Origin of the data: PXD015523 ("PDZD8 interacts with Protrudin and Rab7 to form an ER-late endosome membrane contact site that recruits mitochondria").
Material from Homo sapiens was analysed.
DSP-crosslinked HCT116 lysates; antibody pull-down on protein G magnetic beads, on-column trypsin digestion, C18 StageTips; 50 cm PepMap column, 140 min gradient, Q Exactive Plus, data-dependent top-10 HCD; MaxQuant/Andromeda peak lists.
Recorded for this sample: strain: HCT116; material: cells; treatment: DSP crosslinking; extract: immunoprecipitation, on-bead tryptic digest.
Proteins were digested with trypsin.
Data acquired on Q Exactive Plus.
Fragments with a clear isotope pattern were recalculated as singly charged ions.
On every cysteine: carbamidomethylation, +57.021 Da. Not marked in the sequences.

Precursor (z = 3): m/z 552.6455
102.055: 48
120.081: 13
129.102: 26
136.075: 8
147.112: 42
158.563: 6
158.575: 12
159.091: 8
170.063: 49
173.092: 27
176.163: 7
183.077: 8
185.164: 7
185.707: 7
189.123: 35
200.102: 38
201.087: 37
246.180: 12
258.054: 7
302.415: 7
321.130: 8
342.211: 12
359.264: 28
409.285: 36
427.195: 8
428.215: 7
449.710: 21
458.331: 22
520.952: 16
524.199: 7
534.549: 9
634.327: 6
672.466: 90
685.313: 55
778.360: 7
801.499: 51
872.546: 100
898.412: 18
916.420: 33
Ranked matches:
1. AQGLEEGVAETLVLVK: confident, 99%
PTMs: none
Chemical formula: C73H126N18O25
Calculated mass: 1654.9142 Da
Precursor mass error: +0.3 ppm
Bonds covered: 9 of 15
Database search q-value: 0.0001
Source protein: Inactive tyrosine-protein kinase 7 (PTK7, Q13308)
Position in protein: 815-830
Stretches of unproven order: A1-Q2, G3-G7, T11-L12
Peaks accounted for:
102.055,imm E
129.102,y1-H2O
147.112,y1
173.092,int. AE-CO
183.077,b2-NH3
200.102,b2
201.087,int. AE
246.180,y2
359.264,y3
428.215,int. QGLE
458.331,y4
672.466,y6
685.313,b7
801.499,y7
872.546,y8